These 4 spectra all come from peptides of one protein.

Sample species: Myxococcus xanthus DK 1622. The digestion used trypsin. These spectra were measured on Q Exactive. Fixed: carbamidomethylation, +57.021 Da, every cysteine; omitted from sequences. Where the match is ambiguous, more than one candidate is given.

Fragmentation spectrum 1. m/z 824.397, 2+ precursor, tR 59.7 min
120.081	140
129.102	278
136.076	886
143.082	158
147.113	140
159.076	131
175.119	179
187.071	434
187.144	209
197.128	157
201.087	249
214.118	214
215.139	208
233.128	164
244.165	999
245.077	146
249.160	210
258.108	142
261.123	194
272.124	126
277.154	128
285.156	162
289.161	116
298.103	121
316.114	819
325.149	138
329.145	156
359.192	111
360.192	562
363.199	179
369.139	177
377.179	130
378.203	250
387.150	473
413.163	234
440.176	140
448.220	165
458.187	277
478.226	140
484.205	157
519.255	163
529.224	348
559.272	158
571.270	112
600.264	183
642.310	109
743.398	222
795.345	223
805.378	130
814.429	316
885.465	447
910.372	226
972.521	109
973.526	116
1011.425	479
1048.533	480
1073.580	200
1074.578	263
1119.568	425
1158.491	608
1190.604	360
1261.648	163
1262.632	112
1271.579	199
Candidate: ADEAAAAYAAALEADPK [very high]
Matched peaks:
| m/z | ion |
|---|---|
| 147.113 | y1 |
| 244.165 | y2 |
| 359.192 | y3 |
| 559.272 | y5 |
| 743.398 | y7 |
| 814.429 | y8 |
| 885.465 | y9 |
| 1048.533 | y10 |
| 1119.568 | y11 |
| 1190.604 | y12 |
| 1261.648 | y13 |
| 187.071 | b2 |
| 316.114 | b3 |
| 387.150 | b4 |
| 458.187 | b5 |
| 529.224 | b6 |
| 600.264 | b7 |
| 129.102 | y1-H2O |
| 298.103 | b3-H2O |
| 369.139 | b4-H2O |
| 440.176 | b5-H2O |
| 1271.579 | b14-H2O |
| 159.076 | a2 |
| 143.082 | internal AA |
| 201.087 | internal EA |
| 214.118 | internal AAA |
| 245.077 | internal DE |
| 272.124 | internal EAA |
| 285.156 | internal AAAA |
| 377.179 | internal AAAY |
| 136.076 | imm. Y |

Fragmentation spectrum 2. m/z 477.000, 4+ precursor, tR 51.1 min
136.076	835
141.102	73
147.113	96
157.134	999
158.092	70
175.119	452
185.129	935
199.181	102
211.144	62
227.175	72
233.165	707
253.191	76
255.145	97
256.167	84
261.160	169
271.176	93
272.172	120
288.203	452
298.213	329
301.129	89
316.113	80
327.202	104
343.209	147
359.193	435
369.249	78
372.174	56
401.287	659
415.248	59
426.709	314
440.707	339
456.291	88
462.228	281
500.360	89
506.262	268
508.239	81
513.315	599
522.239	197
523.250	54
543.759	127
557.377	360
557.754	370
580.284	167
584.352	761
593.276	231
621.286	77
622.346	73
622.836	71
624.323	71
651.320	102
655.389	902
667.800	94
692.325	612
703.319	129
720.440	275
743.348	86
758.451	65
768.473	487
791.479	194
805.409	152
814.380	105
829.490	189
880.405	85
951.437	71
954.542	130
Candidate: APNRPDYHYAYGVILR [very high]
Matched peaks:
| m/z | ion |
|---|---|
| 175.119 | y1 |
| 288.203 | y2 |
| 401.287 | y3 |
| 500.360 | y4 |
| 557.377 | y5 |
| 720.440 | y6 |
| 791.479 | y7 |
| 954.542 | y8 |
| 651.320 | b6 |
| 814.380 | b7 |
| 951.437 | b8 |
| 557.754 | b9(2+) |
| 372.174 | b9(3+) |
| 593.276 | b10(2+) |
| 703.319 | b12(2+) |
| 158.092 | y1-NH3 |
| 271.176 | y2-NH3 |
| 141.102 | a2 |
| 255.145 | a3 |
| 580.284 | internal PNRPD |
| 743.348 | internal PNRPDY |
| 136.076 | imm. Y |

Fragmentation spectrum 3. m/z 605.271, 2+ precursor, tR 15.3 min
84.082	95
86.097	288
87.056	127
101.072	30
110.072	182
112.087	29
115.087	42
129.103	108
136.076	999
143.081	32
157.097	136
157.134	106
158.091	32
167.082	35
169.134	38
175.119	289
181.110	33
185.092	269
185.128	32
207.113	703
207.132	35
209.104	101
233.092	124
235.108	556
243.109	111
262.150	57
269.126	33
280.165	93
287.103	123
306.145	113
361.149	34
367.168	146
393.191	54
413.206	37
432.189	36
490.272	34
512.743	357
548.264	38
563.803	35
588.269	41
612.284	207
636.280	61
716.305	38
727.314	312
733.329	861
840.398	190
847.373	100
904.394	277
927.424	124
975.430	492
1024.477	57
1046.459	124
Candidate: YAAGNPNEMSR [very high]
Matched peaks:
| m/z | ion |
|---|---|
| 175.119 | y1 |
| 262.150 | y2 |
| 393.191 | y3 |
| 636.280 | y5 |
| 733.329 | y6 |
| 367.168 | y6(2+) |
| 847.373 | y7 |
| 904.394 | y8 |
| 975.430 | y9 |
| 1046.459 | y10 |
| 235.108 | b2 |
| 306.145 | b3 |
| 158.091 | y1-NH3 |
| 716.305 | y6-NH3 |
| 207.113 | a2 |
| 115.087 | internal AA-CO |
| 143.081 | internal AA |
| 243.109 | internal AGN |
| 269.126 | internal GNP |
| 87.056 | imm. N |
| 112.087 | imm. R-NH3 |
| 136.076 | imm. Y |

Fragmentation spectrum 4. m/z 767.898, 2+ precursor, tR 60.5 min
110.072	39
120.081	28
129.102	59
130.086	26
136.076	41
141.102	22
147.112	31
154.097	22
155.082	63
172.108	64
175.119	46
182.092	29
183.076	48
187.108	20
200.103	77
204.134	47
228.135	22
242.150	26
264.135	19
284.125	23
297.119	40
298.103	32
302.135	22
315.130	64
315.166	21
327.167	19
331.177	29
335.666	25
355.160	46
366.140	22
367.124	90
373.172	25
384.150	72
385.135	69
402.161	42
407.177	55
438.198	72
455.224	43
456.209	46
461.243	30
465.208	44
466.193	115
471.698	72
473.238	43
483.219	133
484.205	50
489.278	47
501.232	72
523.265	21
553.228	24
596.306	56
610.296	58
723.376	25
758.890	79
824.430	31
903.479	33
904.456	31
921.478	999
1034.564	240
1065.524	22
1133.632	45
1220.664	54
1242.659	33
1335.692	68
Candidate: QADSVIPTLSGAYGR [very high]
Matched peaks:
| m/z | ion |
|---|---|
| 175.119 | y1 |
| 523.265 | y5 |
| 610.296 | y6 |
| 723.376 | y7 |
| 824.430 | y8 |
| 921.478 | y9 |
| 461.243 | y9(2+) |
| 1034.564 | y10 |
| 1133.632 | y11 |
| 1220.664 | y12 |
| 1335.692 | y13 |
| 200.103 | b2 |
| 315.130 | b3 |
| 402.161 | b4 |
| 501.232 | b5 |
| 904.456 | y9-NH3 |
| 182.092 | b2-H2O |
| 183.076 | b2-NH3 |
| 297.119 | b3-H2O |
| 298.103 | b3-NH3 |
| 384.150 | b4-H2O |
| 385.135 | b4-NH3 |
| 483.219 | b5-H2O |
| 484.205 | b5-NH3 |
| 596.306 | b6-H2O |
| 172.108 | a2 |
| 473.238 | a5 |
| 758.890 | prec-H2O(2+) |
| 187.108 | internal SV |
| 284.125 | internal DSV-H2O |
| 302.135 | internal DSV |
| 373.172 | internal ADSV |
| 136.076 | imm. Y |

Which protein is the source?
MJ0042 family finger-like domain/tetratricopeptide repeat protein (MXAN_1942, Q1DAZ3).